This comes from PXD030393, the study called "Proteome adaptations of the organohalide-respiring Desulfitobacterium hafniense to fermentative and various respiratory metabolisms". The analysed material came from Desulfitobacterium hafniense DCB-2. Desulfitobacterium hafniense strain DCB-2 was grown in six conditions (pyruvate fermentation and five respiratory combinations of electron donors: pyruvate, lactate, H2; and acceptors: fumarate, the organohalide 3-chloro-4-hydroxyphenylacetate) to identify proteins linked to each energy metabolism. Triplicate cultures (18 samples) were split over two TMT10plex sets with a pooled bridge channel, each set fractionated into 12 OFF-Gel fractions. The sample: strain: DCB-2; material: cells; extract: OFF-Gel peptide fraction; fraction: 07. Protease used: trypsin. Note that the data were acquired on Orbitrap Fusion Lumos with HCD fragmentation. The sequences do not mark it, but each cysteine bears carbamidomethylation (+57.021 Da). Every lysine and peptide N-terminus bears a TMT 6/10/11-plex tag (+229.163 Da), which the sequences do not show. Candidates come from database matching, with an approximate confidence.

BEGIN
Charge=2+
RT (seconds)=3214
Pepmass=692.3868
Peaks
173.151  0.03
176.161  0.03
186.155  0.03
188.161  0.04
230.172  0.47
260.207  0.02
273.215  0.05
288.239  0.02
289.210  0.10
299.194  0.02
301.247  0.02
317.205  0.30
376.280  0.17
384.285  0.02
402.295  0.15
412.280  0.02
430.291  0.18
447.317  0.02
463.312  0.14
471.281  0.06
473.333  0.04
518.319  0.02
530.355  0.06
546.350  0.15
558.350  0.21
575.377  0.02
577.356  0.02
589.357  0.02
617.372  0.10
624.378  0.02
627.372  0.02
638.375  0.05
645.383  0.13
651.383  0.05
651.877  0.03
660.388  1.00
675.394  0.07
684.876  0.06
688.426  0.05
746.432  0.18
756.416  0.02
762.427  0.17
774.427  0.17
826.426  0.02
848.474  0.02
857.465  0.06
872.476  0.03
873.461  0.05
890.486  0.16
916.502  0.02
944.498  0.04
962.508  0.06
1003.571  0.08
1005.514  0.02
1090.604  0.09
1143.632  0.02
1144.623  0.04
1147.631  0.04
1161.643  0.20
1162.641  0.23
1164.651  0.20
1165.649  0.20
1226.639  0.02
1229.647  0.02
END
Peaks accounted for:
| m/z | ion |
|---|---|
| 376.28 | y1 +K |
| 463.31 | y2 +S |
| 826.43 | y5 +SEM(ox) |
| 317.21 | b1 +S |
| 430.29 | b2 +I |
| 558.35 | b3 +Q |
| 645.38 | b4 +S |
| 774.43 | b5 +E |
| 546.35 | y3-CH4SO |
| 675.39 | y4-CH4SO |
| 762.43 | y5-CH4SO |
| 890.49 | y6-CH4SO |
| 1003.57 | y7-CH4SO |
| 412.28 | b2-H2O |
| 627.37 | b4-H2O |
| 756.42 | b5-H2O |
| 857.47 | b6-CH4SO |
| 944.50 | b7-CH4SO |
| 289.21 | a1 |
| 402.30 | a2 |
| 530.36 | a3 |
| 746.43 | a5 |
| 660.39 | prec-CH4SO^2+ |
| 230.17 | intact tag |
Putative peptide: SIQSEM(ox)SK
Confidence: secure
Mods: oxidation on M6
Formula: C52[13C]8H104N12[15N]2O20S
Precursor mass error: +7.9 ppm
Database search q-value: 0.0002
Source protein: CRISPR-associated protein TM1801 (Dhaf_2185, B8FSK8)
Position in protein: 88-95
Order not shown by the fragments: none